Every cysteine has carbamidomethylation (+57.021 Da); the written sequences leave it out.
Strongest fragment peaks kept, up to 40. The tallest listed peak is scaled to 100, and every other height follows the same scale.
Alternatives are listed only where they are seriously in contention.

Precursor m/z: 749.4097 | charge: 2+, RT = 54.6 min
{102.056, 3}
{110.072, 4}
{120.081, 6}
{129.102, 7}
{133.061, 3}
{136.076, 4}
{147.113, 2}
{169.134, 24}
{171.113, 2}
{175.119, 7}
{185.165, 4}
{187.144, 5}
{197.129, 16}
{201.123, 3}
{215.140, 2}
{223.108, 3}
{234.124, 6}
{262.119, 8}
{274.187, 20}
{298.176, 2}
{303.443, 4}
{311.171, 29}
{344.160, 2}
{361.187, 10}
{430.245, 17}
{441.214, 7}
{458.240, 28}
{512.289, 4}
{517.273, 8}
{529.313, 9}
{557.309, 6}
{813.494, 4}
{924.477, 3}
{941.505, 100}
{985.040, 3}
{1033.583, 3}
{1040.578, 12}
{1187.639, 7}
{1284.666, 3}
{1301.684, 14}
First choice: PVNFVPVIDQDVR, confident, 99%
Modified residues: none | Elemental formula: C68H108N18O20 | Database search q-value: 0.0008 | Protein: Probable fatty acid synthase Fas (Fatty acid synthetase) (fas, P95029) | Position in protein: 842-854 | Organism: Mycobacterium tuberculosis | Precursor neutral mass: 1496.805 Da | Order not shown by the fragments: P1-V2, P6-D9, Q10-D11
What each peak is: 120.08 F immonium, 169.13 a2, 175.12 y1, 197.13 b2, 234.12 internal NF-CO, 262.12 internal NF, 274.19 y2, 311.17 b3, 361.19 internal VNF, 430.25 a4, 441.21 b4-NH3, 458.24 b4, 517.27 y4, 529.31 a5, 557.31 b5, 924.48 y8-NH3, 941.51 y8, 1040.58 y9, 1187.64 y10, 1284.67 y11-NH3, 1301.68 y11

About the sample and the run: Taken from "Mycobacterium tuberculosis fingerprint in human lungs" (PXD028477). Species in the dataset: Homo sapiens and Mycobacterium tuberculosis H37Rv. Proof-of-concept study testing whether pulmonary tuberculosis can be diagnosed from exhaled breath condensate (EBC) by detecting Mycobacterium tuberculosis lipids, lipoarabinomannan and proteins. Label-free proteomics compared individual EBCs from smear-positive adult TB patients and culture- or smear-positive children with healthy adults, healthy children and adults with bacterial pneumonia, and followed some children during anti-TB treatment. The protease used was trypsin. MS/MS acquired on Q Exactive HF-X.